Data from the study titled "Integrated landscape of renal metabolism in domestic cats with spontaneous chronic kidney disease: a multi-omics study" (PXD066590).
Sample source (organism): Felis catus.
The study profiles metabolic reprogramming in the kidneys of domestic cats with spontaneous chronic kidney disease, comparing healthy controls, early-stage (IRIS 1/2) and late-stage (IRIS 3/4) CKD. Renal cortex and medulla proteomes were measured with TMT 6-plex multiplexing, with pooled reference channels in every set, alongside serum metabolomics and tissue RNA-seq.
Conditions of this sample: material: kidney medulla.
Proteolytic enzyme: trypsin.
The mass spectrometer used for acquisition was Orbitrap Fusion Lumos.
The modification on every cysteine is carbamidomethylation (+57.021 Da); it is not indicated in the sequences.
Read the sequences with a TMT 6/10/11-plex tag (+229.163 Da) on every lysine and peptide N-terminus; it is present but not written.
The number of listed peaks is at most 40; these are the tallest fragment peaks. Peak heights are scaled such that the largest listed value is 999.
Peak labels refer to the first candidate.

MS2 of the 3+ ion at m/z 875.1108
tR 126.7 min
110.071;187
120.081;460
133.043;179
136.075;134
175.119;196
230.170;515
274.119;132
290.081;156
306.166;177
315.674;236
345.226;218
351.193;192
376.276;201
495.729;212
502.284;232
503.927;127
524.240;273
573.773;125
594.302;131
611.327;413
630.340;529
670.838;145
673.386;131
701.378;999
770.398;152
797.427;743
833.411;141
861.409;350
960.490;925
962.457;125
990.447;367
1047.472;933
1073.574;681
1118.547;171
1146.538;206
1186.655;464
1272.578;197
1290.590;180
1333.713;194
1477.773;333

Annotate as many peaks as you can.
175.119	y1
345.226	y3
611.327	y5
306.166	y5(2+)
797.427	y7
960.490	y8
1073.574	y9
1186.655	y10
1333.713	y11
1477.773	y13
502.284	b3
630.340	b4
701.378	b5
861.409	b6
990.447	b7
1047.472	b8
1146.538	b9
1290.590	b11
594.302	y5-NH3
1272.578	b11-H2O
673.386	a5
833.411	a6
962.457	a7
1118.547	a9
290.081	internal CE
110.071	imm H
120.081	imm F
133.043	imm C(cam)
136.075	imm Y
230.170	whole tag

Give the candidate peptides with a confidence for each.
SGQQACEGVGSFLLYSVHEGIR
Certainty: very high, 99%

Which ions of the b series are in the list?
b3, b4, b5, b6, b7, b8, b9 and b11.

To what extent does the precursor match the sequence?
Taking 875.1094 as the calculated m/z, the error equals +1.6 ppm.

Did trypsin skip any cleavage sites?
Zero missed sites.

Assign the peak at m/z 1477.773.
The ion y13 accounts for m/z 1477.773: the last 13 residues (GSFLLYSVHEGIR), charge 1+.